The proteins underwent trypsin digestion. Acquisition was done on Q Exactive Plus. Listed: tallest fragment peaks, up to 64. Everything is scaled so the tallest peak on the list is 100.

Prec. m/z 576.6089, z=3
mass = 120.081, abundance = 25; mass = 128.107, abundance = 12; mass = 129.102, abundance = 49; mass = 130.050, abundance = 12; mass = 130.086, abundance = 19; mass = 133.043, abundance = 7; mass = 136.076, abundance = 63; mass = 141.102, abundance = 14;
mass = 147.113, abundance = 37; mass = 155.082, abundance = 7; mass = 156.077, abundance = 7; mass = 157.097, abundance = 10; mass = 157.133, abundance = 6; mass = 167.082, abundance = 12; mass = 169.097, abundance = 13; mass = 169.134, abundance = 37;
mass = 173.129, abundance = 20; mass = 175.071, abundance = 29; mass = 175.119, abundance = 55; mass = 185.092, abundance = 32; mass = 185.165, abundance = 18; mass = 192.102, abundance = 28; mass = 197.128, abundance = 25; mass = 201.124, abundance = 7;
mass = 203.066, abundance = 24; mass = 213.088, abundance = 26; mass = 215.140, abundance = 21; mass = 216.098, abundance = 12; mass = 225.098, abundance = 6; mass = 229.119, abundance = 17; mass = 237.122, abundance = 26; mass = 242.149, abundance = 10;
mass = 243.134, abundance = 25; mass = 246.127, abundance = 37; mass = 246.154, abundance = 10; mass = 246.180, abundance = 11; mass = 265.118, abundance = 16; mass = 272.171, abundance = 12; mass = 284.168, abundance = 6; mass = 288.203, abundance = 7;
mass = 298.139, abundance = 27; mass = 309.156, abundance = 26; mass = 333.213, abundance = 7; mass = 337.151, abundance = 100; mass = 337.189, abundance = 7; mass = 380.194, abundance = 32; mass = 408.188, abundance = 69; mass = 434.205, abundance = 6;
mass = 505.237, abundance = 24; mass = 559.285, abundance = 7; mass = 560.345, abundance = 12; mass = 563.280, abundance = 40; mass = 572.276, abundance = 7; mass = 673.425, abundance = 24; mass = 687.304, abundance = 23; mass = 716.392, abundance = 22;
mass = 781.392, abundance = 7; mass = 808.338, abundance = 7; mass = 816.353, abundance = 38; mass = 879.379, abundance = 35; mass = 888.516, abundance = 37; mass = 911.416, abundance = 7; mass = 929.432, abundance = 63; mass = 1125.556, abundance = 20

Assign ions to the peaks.
  147.113 y1 +K
  284.168 y2 +H
  572.276 y5 +NSS
  687.304 y6 +D
  816.353 y7 +E
  929.432 y8 +L
  1125.556 y10 +PV
  563.280 y10(2+)
  203.066 b2 +DS
  129.102 y1-H2O
  130.086 y1-NH3
  911.416 y8-H2O
  298.139 b3-H2O
  175.071 a2

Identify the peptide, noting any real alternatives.
DSLEASPVLEDNSSHK - 99%

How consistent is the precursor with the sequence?
The error is +2.3 ppm, given a calculated m/z of 576.6076.